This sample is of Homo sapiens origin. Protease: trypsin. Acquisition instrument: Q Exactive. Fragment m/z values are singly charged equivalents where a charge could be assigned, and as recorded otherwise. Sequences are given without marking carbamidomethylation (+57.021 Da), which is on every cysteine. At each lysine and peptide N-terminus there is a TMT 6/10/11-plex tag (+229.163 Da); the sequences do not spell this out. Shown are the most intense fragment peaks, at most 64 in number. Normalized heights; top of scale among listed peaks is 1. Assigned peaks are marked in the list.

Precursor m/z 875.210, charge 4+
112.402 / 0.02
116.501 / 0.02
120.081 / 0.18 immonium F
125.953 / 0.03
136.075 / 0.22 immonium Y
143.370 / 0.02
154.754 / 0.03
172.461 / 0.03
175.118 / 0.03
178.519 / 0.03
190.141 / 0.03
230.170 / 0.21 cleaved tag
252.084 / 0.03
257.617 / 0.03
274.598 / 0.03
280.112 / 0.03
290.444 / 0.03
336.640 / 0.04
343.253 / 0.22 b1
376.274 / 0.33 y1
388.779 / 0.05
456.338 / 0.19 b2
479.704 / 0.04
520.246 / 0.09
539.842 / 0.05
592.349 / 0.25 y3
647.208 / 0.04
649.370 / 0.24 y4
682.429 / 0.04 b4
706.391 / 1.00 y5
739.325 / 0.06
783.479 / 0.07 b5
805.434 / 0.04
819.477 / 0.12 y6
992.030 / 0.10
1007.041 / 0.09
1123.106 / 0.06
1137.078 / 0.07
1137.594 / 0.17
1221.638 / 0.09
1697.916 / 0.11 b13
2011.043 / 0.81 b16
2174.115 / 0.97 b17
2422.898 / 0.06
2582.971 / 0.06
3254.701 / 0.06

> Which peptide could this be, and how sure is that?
{"LLPETVTIDSERNPSEYVVCFLGGSEK": "99%"}